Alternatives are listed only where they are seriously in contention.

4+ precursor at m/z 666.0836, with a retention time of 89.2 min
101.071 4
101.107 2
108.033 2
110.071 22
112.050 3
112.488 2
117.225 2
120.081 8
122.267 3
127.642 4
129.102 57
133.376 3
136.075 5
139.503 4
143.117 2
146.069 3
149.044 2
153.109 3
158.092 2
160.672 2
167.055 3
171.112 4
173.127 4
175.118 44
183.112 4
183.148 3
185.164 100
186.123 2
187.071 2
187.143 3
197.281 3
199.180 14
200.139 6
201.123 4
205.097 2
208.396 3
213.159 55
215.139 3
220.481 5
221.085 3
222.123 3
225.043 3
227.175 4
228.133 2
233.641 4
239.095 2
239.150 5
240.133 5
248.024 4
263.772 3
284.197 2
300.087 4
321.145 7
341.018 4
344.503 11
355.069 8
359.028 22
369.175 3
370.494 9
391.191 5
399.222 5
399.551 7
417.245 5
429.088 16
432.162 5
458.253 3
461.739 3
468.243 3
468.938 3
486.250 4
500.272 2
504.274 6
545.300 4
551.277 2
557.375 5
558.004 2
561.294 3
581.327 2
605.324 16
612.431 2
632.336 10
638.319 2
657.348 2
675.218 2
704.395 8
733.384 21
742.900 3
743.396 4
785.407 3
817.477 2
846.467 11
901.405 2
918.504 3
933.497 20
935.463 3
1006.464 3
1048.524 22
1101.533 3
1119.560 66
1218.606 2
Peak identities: -
Rank 1: no confident match
Precursor neutral mass: 2660.305 Da

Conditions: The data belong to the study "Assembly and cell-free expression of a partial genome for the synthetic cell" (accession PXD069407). The sample: material: cell-free expression reaction (PURE system); time: 16 h at 37 °C; extract: tryptic digest. The protease used was trypsin. Mass spectrometer used: Q Exactive.